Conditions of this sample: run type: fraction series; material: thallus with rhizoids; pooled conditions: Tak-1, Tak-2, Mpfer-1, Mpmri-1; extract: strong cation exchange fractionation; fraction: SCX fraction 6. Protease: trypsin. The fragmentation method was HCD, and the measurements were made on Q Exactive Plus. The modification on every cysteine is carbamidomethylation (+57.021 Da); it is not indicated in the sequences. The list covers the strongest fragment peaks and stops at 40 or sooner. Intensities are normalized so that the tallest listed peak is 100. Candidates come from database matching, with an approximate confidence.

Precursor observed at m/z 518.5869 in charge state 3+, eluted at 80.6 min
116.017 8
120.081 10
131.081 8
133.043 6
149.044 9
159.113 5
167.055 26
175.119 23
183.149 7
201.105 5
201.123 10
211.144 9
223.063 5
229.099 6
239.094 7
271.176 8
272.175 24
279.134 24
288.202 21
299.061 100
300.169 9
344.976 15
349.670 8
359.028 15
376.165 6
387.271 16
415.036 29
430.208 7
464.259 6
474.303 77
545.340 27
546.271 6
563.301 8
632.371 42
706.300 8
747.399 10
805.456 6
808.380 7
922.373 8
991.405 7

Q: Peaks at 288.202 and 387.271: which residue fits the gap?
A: The interval measures 99.069 and matches valine (V), residue mass 99.068.

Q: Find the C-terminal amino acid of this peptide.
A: Arginine, R.

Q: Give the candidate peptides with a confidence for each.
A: LPMFGCTDSASVLR
Chance of being right: 99%

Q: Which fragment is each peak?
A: 120.081: imm. F; 133.043: imm. C(cam); 175.119: y1; 183.149: a2; 201.105: int(PM-28); 211.144: b2; 229.099: int(PM); 271.176: y2-17; 288.202: y2; 376.165: int(PMF); 387.271: y3; 474.303: y4; 545.340: y5; 546.271: b5; 632.371: y6; 706.300: b6; 747.399: y7; 922.373: b8; 991.405: b9-18

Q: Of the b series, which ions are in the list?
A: b2, b5, b6 and b8.